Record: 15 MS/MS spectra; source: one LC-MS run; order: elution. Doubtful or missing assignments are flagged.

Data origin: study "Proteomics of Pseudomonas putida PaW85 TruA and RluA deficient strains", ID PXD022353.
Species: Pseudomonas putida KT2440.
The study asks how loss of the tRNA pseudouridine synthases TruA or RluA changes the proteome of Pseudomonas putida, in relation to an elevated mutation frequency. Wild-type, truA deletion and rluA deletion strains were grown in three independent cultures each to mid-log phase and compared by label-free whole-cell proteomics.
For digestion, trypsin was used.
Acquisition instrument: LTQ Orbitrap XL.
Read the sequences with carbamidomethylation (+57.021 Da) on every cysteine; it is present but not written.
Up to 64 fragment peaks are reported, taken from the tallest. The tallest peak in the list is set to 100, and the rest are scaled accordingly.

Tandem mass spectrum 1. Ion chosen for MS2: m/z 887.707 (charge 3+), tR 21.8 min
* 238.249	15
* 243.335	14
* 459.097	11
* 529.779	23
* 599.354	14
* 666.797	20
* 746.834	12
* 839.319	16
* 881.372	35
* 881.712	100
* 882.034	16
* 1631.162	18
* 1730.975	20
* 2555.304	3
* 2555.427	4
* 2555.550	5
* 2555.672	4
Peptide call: unidentified

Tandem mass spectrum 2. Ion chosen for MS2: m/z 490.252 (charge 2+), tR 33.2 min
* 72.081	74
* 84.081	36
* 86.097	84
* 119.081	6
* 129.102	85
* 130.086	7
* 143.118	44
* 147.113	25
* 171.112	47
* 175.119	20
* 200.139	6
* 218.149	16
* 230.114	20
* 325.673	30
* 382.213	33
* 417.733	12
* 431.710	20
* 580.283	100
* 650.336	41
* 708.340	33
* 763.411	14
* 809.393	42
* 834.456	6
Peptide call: VATQGYQGR
Assignment confidence: 0.85
Modifications: none; Molecular formula: C41H66N14O14; Theoretical neutral mass: 978.4883 Da
What each peak is: 72.081 immonium V; 143.118 a2; 171.112 b2; 175.119 y1; 230.114 int TQ; 431.710 y8-H2O 2+; 580.283 y5; 708.340 y6; 809.393 y7

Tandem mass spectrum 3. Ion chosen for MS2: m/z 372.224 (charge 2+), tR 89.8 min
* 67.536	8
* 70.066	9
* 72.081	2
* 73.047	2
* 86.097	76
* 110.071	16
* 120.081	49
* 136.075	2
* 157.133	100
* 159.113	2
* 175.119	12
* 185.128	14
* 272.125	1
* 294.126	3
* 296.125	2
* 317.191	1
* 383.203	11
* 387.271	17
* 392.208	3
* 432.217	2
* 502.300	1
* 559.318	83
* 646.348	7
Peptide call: AIGDVLR
Assignment confidence: 0.70
What each peak is: 72.081 immonium V; 86.097 immonium L/I; 157.133 a2; 175.119 y1; 185.128 b2; 272.125 int GDV; 387.271 y3; 502.300 y4; 559.318 y5

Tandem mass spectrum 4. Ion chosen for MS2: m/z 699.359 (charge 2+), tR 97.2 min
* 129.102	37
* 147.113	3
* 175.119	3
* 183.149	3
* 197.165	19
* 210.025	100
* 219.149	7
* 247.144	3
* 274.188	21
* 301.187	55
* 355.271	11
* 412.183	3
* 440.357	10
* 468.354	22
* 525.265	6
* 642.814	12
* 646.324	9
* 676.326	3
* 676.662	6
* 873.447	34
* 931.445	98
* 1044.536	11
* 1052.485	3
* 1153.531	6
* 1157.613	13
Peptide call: no confident match

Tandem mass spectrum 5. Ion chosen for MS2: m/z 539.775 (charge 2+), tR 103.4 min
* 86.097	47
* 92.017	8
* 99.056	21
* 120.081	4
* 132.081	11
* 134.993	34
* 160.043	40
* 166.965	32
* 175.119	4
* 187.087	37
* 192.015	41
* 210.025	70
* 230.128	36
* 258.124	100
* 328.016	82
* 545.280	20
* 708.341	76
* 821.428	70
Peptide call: AWIYNAGQR
Assignment confidence: 0.90
Modifications: none; Molecular formula: C49H71N15O13; Theoretical neutral mass: 1077.5356 Da
What each peak is: 86.097 immonium L/I; 175.119 y1; 230.128 a2; 258.124 b2; 545.280 y5; 708.341 y6; 821.428 y7

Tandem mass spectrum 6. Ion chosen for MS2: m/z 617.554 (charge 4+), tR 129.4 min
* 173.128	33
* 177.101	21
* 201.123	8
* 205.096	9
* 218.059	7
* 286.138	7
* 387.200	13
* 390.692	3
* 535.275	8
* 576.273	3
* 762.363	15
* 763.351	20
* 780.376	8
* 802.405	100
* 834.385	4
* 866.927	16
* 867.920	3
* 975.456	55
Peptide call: GFISIGCEPCTRPVLPNQHER
Assignment confidence: 0.90
Modifications: only the fixed ones; Molecular formula: C105H167N33O32S2; Theoretical neutral mass: 2466.1896 Da
What each peak is: 173.128 int IS-CO; 177.101 a2; 201.123 int IS; 205.096 b2; 218.059 int GC; 387.200 b4-H2O; 390.692 y6 2+; 535.275 y13 3+; 762.363 y6-H2O; 763.351 y6-NH3; 780.376 y6; 802.405 y13 2+; 866.927 y14 2+; 975.456 y16 2+

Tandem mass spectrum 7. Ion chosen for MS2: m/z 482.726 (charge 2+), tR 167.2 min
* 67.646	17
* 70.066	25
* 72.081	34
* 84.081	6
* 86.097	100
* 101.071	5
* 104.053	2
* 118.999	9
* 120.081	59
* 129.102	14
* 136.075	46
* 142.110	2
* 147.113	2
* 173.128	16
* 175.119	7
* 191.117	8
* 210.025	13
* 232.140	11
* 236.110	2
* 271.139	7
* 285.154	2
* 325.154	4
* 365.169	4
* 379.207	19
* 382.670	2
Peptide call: NVGAEDFGR
Assignment confidence: 0.40
What each peak is: 72.081 immonium V; 120.081 immonium F; 175.119 y1; 232.140 y2; 271.139 b3; 325.154 b4-NH3; 379.207 y3

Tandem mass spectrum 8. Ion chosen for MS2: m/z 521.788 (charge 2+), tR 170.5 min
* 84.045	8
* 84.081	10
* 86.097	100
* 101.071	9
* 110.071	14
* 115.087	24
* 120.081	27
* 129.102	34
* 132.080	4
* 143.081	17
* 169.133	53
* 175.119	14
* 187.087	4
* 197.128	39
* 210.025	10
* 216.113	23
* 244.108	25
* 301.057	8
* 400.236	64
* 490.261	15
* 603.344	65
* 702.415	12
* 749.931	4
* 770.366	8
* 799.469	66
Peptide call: GWPVISLRD
Assignment confidence: 0.90
Modifications: none; Molecular formula: C48H75N13O13; Theoretical neutral mass: 1041.5607 Da
What each peak is: 86.097 immonium L/I; 169.133 int PV-CO; 197.128 int PV; 216.113 a2; 244.108 b2; 400.236 y7 2+; 490.261 y4; 603.344 y5; 702.415 y6; 799.469 y7

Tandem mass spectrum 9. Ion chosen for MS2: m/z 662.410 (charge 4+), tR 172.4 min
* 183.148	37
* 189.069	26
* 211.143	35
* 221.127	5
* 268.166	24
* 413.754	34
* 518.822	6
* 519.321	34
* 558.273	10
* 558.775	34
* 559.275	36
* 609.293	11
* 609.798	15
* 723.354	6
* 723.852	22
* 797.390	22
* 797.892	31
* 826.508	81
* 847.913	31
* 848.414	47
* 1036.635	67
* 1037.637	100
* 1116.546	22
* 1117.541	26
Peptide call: not identified

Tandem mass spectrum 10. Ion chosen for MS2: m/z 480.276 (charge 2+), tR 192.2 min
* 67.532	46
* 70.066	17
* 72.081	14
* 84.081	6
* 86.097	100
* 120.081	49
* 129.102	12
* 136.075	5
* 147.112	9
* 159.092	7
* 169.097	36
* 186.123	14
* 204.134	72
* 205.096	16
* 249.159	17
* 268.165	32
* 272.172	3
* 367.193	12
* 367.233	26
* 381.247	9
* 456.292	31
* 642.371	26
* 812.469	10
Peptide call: FGLWALPR
Assignment confidence: 0.90
Modifications: none; Molecular formula: C48H70N12O9; Theoretical neutral mass: 958.5389 Da
What each peak is: 70.066 immonium P; 86.097 immonium L/I; 120.081 immonium F; 159.092 immonium W; 205.096 b2; 272.172 y2; 456.292 y4; 642.371 y5; 812.469 y7

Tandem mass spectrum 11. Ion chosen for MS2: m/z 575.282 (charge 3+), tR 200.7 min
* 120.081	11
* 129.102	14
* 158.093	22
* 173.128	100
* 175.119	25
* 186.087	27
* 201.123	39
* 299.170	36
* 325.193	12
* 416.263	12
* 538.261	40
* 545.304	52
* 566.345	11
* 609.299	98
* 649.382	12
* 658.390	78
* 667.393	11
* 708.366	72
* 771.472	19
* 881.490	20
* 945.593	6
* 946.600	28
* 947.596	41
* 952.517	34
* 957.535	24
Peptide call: NAIMAADDTLVASFER
Assignment confidence: 0.90
Modifications: none; Molecular formula: C73H118N20O26S; Theoretical neutral mass: 1722.8247 Da
What each peak is: 120.081 immonium F; 158.093 a2; 175.119 y1; 186.087 b2; 299.170 b3; 538.261 y4; 609.299 y5; 708.366 y6

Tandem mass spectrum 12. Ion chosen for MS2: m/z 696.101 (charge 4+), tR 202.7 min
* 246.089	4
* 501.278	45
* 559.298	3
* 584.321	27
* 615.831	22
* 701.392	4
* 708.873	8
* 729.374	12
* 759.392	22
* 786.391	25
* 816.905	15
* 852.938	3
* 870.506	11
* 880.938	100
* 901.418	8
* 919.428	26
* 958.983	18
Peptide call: no confident match

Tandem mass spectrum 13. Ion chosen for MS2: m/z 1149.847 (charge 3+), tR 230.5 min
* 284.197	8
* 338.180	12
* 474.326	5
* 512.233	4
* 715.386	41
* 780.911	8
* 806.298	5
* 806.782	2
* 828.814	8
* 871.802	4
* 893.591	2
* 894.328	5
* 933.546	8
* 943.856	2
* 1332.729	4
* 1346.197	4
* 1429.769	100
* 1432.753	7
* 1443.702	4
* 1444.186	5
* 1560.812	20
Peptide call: unknown

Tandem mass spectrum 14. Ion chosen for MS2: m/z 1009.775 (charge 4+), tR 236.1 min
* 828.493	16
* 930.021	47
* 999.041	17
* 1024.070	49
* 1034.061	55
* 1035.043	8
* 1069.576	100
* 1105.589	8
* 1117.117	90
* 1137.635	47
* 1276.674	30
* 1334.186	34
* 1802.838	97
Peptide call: no reliable match

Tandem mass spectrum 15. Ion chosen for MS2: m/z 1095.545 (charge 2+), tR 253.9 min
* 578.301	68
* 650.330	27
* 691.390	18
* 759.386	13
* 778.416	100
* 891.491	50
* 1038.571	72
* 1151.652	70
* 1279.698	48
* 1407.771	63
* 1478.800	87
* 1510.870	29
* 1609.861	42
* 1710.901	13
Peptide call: not identified